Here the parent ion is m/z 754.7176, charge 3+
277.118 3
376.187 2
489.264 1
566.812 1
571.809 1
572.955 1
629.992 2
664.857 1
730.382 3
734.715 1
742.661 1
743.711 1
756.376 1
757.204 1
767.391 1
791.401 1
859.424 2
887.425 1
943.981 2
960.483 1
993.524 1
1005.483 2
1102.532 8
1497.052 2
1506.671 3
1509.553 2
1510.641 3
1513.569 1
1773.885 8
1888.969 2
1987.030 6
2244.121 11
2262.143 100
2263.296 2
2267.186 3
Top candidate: EFVIGHILNHPSGMNVGDVAR - very likely
Mods: none; Elemental formula: C99H156N30O29S; Precursor error: -2.9 ppm; Matched intensity: 71%; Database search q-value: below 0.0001; Protein match: YqgE/AlgH family protein (Amuc_1764, B2UMM6); Residues: 43-63; Protein's organism: Akkermansia muciniphila
Explained peaks:
277.118	b2
376.187	b3
489.264	b4
571.809	b10-H2O++
730.382	y7
943.981	y18++
993.524	y19++
1005.483	y10
1102.532	y11
1773.885	y17
2262.143	p

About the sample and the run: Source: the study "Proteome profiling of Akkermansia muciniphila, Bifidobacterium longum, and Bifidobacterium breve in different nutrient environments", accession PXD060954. The sample under study is from Akkermansia muciniphila ATCC BAA-835. Experimental condition: strain: ATCC BAA-835; treatment: monoculture; medium: BHI base medium; material: cell pellet; time: 24 h. Proteins were subjected to digestion with trypsin. Acquisition was done on timsTOF Pro.